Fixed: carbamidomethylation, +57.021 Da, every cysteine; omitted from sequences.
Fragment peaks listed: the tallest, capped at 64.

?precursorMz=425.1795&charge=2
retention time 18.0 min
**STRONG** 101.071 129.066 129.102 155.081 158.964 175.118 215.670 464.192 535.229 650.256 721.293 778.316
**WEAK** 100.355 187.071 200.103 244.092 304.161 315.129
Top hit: AGADACER
Chance of being right: 0.99
Could also be: nothing close
Modifications: only the fixed ones
Molecular formula: C31H52N12O14S
Mass error: -0.3 ppm
Bonds covered: 7 of 7
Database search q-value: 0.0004
Order not fixed by the main ion series: none
Assignments:
101.071	a2
129.066	b2
175.118	y1
187.071	int AD
200.103	b3
244.092	int GAD
304.161	y2
315.129	b4
464.192	y3
535.229	y4
650.256	y5
721.293	y6
778.316	y7

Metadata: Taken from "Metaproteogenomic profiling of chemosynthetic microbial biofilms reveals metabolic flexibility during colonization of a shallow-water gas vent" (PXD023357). Metaproteogenomic study of filamentous chemosynthetic microbial biofilms at a shallow-water CO2/H2S gas vent, comparing a young biofilm (grown 4 days on glass slides) with an established filament community on rocks. One sample of each stage was analysed by label-free metaproteomics, with metagenomes used for protein identification. Sample details: organism: microbial mat metagenome (Epsilon- and Gammaproteobacteria); material: filamentous microbial biofilm; setting: shallow-water marine gas vent, about 3 m depth; extract: total protein, Laemmli buffer and urea, in-gel trypsin digest; method: label-free nanoLC-MS/MS, C18, Q Exactive HF, data-dependent acquisition. Digestion: trypsin.